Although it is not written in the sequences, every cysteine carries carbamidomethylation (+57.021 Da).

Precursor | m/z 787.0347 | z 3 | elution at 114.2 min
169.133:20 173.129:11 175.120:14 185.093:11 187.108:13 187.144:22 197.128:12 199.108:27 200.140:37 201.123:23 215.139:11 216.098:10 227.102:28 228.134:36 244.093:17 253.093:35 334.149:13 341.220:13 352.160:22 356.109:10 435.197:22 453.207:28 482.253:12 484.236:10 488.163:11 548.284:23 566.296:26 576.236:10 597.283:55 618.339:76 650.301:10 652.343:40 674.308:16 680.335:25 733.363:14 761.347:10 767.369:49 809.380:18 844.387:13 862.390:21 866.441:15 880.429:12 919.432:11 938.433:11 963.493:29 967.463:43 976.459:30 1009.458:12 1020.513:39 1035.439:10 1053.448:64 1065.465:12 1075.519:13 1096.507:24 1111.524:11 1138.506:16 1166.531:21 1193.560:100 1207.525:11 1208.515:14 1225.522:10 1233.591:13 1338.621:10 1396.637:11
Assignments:
  618.339 y4
  733.363 y5 +D
  880.429 y6 +F
  967.463 y7 +S
  484.236 y7²⁺
  1096.507 y8 +E
  1193.560 y9 +P
  597.283 y9²⁺
  1111.524 y18²⁺
  253.093 b2 +HD
  352.160 b3 +V
  453.207 b4 +T
  566.296 b5 +I
  680.335 b6 +N
  809.380 b7 +E
  938.433 b8 +E
  1053.448 b9 +D
  1166.531 b10 +L
  334.149 b3-H2O
  435.197 b4-H2O
  548.284 b5-H2O
  1035.439 b9-H2O
  652.343 a6
  173.129 int. VT-CO
  187.144 int. TI-CO
  197.128 int. TI-H2O
  199.108 int. PE-CO
  200.140 int. IN-CO
  201.123 int. VT
  215.139 int. TI
  216.098 int. NE-CO
  227.102 int. PE
  228.134 int. IN
  244.093 int. NE
  488.163 int. NEED
Likeliest peptide: HDVTINEEDLPESFDWREK (prob. 99%)
Modified residues: none | Molecular formula: C103H151N27O37 | Calculated monoisotopic mass: 2358.0764 Da | Intensity explained: 67% | Protein: Cathepsin F (tag-196, O16454) | Taxon: Caenorhabditis elegans | Measured neutral mass: 2358.082 Da | Order taken from the database: W16-K19

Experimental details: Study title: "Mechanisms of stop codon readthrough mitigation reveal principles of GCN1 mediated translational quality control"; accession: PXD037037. The study covers Caenorhabditis elegans and Homo sapiens. Proteins were proteolysed with trypsin. Mass spectrometer Q Exactive HF, fragmentation HCD.